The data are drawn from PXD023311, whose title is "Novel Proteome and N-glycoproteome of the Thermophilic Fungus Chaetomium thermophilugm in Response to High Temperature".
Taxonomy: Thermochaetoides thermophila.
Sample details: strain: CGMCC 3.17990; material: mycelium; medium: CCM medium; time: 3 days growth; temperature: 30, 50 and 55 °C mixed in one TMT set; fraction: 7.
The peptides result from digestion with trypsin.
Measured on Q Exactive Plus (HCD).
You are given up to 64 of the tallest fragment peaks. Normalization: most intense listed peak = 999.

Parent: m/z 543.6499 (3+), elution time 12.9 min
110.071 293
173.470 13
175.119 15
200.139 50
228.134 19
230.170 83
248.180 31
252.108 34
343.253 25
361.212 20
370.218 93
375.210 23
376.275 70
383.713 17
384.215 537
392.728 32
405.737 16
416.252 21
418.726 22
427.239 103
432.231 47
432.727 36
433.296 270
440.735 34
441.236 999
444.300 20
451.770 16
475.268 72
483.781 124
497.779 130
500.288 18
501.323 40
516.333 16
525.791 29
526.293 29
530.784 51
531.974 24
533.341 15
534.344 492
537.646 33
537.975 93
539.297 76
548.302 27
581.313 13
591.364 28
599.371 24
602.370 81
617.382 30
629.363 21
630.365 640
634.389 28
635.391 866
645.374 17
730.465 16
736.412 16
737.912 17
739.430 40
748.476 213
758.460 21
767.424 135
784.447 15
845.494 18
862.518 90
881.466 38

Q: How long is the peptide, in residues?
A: The peptide has 11 residues.

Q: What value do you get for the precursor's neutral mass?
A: Subtract 1.00728 from the m/z and multiply the result by 3: 1627.928 Da.

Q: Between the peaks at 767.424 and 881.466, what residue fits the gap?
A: The spacing comes out at 114.042. That corresponds to asparagine (N), residue mass 114.043.

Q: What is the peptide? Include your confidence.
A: [TMT6plex]-LTGEHNITTGK[TMT6plex], probability 0.99

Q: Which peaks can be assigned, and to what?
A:
376.28	y1
433.30	y2
534.34	y3
635.39	y4
748.48	y5
862.52	y6
500.29	y7^2+
343.25	b1
444.30	b2
501.32	b3
630.37	b4
767.42	b5
384.22	b5^2+
881.47	b6
441.24	b6^2+
497.78	b7^2+
548.30	b8^2+
516.33	y3-H2O
617.38	y4-H2O
730.47	y5-H2O
845.49	y6-NH3
375.21	b5-H2O^2+
432.23	b6-H2O^2+
432.73	b6-NH3^2+
539.30	b8-H2O^2+
602.37	a4
739.43	a5
537.65	p-H2O^3+
537.98	p-NH3^3+
200.14	int(NI-CO)
228.13	int(NI)
252.11	int(HN)
110.07	imm H
230.17	cleaved tag

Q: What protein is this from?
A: CTP synthase (CTHT_0000390, G0RXU2, Chaetomium thermophilum), residues 82 to 92.

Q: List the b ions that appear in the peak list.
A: b1, b2, b3, b4, b5, b6, b7 and b8.

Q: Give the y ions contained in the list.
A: y1, y2, y3, y4, y5, y6 and y7.